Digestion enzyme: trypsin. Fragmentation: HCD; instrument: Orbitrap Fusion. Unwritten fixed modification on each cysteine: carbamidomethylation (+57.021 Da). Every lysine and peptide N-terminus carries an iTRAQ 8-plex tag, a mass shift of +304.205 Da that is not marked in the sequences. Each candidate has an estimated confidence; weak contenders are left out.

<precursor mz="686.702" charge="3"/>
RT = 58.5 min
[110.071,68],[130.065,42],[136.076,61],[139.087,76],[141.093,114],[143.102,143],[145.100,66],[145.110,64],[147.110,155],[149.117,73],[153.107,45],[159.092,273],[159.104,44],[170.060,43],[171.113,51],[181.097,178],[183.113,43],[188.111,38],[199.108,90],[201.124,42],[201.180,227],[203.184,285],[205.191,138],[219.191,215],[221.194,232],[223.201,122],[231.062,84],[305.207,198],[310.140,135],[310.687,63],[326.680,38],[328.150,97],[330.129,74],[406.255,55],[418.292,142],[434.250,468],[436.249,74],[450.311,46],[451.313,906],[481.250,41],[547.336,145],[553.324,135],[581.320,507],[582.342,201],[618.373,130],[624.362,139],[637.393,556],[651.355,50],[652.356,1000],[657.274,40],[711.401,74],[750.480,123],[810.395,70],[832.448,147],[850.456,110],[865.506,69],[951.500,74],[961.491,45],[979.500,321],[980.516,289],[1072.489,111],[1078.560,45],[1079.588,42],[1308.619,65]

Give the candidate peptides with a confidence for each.
EFAPTEVN(+0.98)DIWK (99%)

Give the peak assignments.
159.092 is imm(W), 171.113 is internal-PT-CO, 181.097 is internal-PT-H2O, 199.108 is internal-PT, 231.062 is internal-N(+0.98)D, 310.140 is internal-PTE-H2O, 310.687 is y(2)-NH3++, 328.150 is internal-PTE, 330.129 is internal-VN(+0.98)D, 406.255 is a(1), 434.250 is b(1), 451.313 is y(1), 553.324 is a(2), 581.320 is b(2), 624.362 is a(3), 637.393 is y(2), 652.356 is b(3), 750.480 is y(3), 832.448 is b(5)-H2O, 850.456 is b(5), 865.506 is y(4), 951.500 is a(6), 961.491 is b(6)-H2O, 979.500 is b(6), 980.516 is y(5), 1078.560 is b(7), 1079.588 is y(6), 1308.619 is b(9)

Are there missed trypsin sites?
It has none.

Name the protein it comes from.
BBSome complex member BBS5 (KLHL41, A0A8D0JKT1), residues 901 to 912; number of other genes with the same peptide: 3.

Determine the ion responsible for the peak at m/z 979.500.
At m/z 979.500: b(6), corresponding to the first 6 residues (EFAPTE), charge 1+.